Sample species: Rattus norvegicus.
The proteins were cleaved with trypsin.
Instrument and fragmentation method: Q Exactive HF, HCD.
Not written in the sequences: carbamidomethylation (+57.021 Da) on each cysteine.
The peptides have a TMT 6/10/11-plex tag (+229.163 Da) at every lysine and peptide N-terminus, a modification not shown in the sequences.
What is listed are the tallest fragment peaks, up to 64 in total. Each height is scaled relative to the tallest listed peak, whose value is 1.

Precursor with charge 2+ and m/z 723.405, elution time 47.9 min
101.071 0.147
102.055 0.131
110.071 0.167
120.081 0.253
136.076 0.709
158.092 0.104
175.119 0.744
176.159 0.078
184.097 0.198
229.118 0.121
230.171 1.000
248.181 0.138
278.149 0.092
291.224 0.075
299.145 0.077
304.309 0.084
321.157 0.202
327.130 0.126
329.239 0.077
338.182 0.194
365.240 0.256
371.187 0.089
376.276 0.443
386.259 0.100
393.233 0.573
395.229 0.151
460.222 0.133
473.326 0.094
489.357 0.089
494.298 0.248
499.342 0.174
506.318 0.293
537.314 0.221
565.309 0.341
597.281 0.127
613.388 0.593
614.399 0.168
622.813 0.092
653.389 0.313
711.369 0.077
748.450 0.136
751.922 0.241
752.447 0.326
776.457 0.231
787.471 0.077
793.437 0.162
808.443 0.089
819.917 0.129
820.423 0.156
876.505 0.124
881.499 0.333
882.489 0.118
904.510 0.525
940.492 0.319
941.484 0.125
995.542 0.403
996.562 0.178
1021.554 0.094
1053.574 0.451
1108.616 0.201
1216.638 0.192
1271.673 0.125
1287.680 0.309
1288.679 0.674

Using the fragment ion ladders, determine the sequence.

The precursor sits at m/z 723.405 with charge 2+, so the neutral mass is 1444.795 Da.

The y series goes from the C-terminus, and its starting value is water plus a proton (19.018):
y1 175.119: +156.101 = R
y2 338.182: +163.063 = Y
y4 565.309: +227.127 = tentatively A + R, or L/I + N, or Q + V, order unknown
y? 940.492: +375.183 = a gap that this step does not resolve
y? 1053.574: +113.082 = L/I
Spacing between the final y ion and MH+: 392.23 = Y with the terminal +229.16

b ladder, read from the N-terminal end, beginning with a proton (1.007):
b1 393.233: +392.226 = Y with the terminal +229.16
b2 506.318: +113.085 = L/I
b3 653.389: +147.071 = F
b4 752.447: +99.058 = V
b5 881.499: +129.052 = E
b6 995.542: +114.043 = N
b7 1108.616: +113.074 = L/I
Beyond the last b ion, up to the whole peptide (MH+, less water): 319.18 = tentatively R + Y, order unknown

The peptide comes out as YIFVENLYR, calculated mass 1444.792 Da. The mass differences alone cannot distinguish L from I.

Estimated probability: 99%
Explained peaks:
| m/z | ion |
|---|---|
| 230.171 | cleaved tag |
| 175.119 | y(1) |
| 136.076 | imm. Y |
| 393.233 | b(1) |
| 1053.574 | y(8) |
| 995.542 | b(6) |
| 565.309 | y(4) |
| 881.499 | b(5) |
| 752.447 | b(4) |
| 940.492 | y(7) |
| 653.389 | b(3) |
| 506.318 | b(2) |
| 365.240 | a(1) |
| 120.081 | imm. F |
| 321.157 | y(2)-NH3 |
| 1108.616 | b(7) |
| 338.182 | y(2) |
| 102.055 | imm. E |
| 229.118 | int VE |
| 158.092 | y(1)-NH3 |